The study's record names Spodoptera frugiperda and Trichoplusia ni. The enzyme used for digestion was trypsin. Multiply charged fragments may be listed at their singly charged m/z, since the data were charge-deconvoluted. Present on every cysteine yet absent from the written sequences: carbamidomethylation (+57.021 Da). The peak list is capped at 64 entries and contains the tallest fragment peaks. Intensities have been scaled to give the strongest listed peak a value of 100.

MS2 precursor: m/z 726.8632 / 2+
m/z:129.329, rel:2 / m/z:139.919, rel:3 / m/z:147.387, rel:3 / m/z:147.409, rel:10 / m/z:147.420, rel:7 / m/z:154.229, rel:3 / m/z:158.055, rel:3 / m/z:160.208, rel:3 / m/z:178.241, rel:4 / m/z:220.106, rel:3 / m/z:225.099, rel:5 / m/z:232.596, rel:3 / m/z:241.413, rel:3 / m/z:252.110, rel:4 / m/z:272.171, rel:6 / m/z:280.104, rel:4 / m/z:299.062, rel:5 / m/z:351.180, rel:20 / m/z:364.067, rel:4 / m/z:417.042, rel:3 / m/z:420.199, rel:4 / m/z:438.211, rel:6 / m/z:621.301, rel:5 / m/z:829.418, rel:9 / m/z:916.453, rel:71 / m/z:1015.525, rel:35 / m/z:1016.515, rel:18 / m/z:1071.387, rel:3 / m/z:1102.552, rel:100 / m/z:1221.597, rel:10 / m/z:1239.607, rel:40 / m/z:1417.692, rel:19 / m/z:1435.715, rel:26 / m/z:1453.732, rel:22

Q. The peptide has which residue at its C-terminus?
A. Arginine (R)

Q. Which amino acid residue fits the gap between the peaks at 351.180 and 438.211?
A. Observed 87.031, residue mass 87.032, matched to serine (S).

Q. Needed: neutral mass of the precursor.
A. Subtract 1.00728 from the m/z and multiply the result by 2: 1451.712 Da.

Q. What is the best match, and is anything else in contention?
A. VNHSVSSNNELPR
Confidence: 99%

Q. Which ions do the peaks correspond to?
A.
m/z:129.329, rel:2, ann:none / m/z:139.919, rel:3, ann:none / m/z:147.387, rel:3, ann:none / m/z:147.409, rel:10, ann:none / m/z:147.420, rel:7, ann:none / m/z:154.229, rel:3, ann:none / m/z:158.055, rel:3, ann:none / m/z:160.208, rel:3, ann:none / m/z:178.241, rel:4, ann:none / m/z:220.106, rel:3, ann:none / m/z:225.099, rel:5, ann:internal-HS / m/z:232.596, rel:3, ann:none / m/z:241.413, rel:3, ann:none / m/z:252.110, rel:4, ann:internal-NH / m/z:272.171, rel:6, ann:y2+ / m/z:280.104, rel:4, ann:none / m/z:299.062, rel:5, ann:none / m/z:351.180, rel:20, ann:b3+ / m/z:364.067, rel:4, ann:none / m/z:417.042, rel:3, ann:none / m/z:420.199, rel:4, ann:b4-H2O+ / m/z:438.211, rel:6, ann:b4+ / m/z:621.301, rel:5, ann:none / m/z:829.418, rel:9, ann:y7+ / m/z:916.453, rel:71, ann:y8+ / m/z:1015.525, rel:35, ann:y9+ / m/z:1016.515, rel:18, ann:none / m/z:1071.387, rel:3, ann:none / m/z:1102.552, rel:100, ann:y10+ / m/z:1221.597, rel:10, ann:y11-H2O+ / m/z:1239.607, rel:40, ann:y11+ / m/z:1417.692, rel:19, ann:none / m/z:1435.715, rel:26, ann:none / m/z:1453.732, rel:22, ann:none

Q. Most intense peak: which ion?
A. It is y10+ at m/z 1102.552: the last 10 residues (SVSSNNELPR), charge 1+.